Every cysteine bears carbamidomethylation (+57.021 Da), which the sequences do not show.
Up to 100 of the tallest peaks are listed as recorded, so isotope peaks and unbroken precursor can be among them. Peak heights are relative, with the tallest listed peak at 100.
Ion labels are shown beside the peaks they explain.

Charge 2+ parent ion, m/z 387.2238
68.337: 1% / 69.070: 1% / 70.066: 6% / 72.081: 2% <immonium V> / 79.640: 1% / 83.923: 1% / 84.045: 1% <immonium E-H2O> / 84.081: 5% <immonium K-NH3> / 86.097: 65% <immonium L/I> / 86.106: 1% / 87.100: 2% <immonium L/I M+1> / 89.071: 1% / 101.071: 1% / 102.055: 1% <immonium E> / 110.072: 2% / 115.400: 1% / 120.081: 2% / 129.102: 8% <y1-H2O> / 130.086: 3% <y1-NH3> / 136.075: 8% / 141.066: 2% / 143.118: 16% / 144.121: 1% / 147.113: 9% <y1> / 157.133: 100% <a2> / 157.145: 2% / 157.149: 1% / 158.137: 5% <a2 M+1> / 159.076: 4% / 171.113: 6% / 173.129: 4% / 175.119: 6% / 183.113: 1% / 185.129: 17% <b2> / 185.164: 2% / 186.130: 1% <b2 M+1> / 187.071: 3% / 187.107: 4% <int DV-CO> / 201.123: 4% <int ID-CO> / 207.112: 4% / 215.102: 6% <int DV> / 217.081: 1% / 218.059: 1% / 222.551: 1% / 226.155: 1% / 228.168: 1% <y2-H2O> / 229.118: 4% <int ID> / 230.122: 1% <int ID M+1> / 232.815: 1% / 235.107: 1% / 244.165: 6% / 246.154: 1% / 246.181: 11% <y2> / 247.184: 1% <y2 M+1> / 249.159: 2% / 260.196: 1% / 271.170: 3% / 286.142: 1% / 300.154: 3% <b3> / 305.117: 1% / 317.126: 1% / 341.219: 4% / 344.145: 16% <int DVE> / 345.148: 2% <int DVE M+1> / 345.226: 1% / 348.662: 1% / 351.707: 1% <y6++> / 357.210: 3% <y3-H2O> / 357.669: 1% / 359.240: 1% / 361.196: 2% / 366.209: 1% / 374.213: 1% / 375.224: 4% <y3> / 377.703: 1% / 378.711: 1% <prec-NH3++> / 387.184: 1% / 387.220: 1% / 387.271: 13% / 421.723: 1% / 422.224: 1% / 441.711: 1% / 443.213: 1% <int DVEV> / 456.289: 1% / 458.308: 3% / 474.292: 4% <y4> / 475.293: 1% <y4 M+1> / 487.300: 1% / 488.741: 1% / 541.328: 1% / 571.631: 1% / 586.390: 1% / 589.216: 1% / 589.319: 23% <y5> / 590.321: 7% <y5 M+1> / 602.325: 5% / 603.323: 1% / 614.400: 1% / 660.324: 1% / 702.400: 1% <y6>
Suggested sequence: AIDVEVK (0.99)
Modified residues: none | Precursor error: -0.0 ppm | Share of listed intensity explained: 69% | Bond coverage: 6 of 6 | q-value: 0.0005 | Protein match: Apolipophorin (PSYICH_LOCUS3168, A0A9P0CET2) | Protein positions: 2032-2038 | Observed mass: 772.433 Da | Residues the ladder does not order: none

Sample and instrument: The sample was obtained from Psylliodes chrysocephalus. Sample conditions: material: whole body, adult females (pool of 4). The peptides come from proteins digested with trypsin. Spectra were recorded on Q Exactive using HCD fragmentation.